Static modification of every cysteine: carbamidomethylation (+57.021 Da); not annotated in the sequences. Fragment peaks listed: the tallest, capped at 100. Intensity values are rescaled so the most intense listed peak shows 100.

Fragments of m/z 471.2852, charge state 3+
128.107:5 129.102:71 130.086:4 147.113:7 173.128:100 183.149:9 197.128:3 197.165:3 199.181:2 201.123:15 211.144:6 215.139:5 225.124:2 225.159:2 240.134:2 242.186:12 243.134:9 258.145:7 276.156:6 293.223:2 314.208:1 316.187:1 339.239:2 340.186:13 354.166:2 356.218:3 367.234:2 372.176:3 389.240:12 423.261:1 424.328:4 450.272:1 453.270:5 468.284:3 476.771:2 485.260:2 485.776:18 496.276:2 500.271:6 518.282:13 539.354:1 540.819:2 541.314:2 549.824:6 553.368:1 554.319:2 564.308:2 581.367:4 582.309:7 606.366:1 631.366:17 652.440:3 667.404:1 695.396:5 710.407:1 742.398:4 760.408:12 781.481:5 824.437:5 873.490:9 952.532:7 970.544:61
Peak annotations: {"y1": 147.113, "y2": 276.156, "y3": 389.240, "y4": 518.282, "y5": 631.366, "y5++": 316.187, "y6": 760.408, "y7": 873.490, "y8": 970.544, "y8++": 485.776, "y9++": 549.824, "y10++": 606.366, "b2": 201.123, "b3": 314.208, "b5": 539.354, "b6": 652.440, "b7": 781.481, "y1-H2O": 129.102, "y1-NH3": 130.086, "y2-H2O": 258.145, "y4-H2O": 500.271, "y6-H2O": 742.398, "y8-H2O": 952.532, "y8-H2O++": 476.771, "y9-H2O++": 540.819, "y9-NH3++": 541.314, "a2": 173.128, "internal PL-CO": 183.149, "internal PL": 211.144, "internal LE-CO": 215.139, "internal LE-H2O": 225.124, "internal LK": 242.186, "internal LE": 243.134, "internal LKP": 339.239, "internal PLE": 340.186, "internal ELE-H2O": 354.166, "internal LEL": 356.218, "internal ELE": 372.176, "internal PLEL": 453.270, "internal KPLE": 468.284, "internal LELE": 485.260, "internal PLELE": 582.309, "internal PLELEL": 695.396}
Best hit: SLLKPLELELQ[Deamidated]K - 0.99
Mods: deamidation on Q11
Molecular formula: C65H114N14O20
Theoretical neutral mass: 1410.8334 Da
Precursor error: +0.3 ppm
Intensity explained: 92%
Measured neutral mass: 1410.834 Da
Order not shown by the fragments: S1-L2

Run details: The sample was taken from Homo sapiens. Digestion of the proteins employed trypsin. Fragmentation by HCD.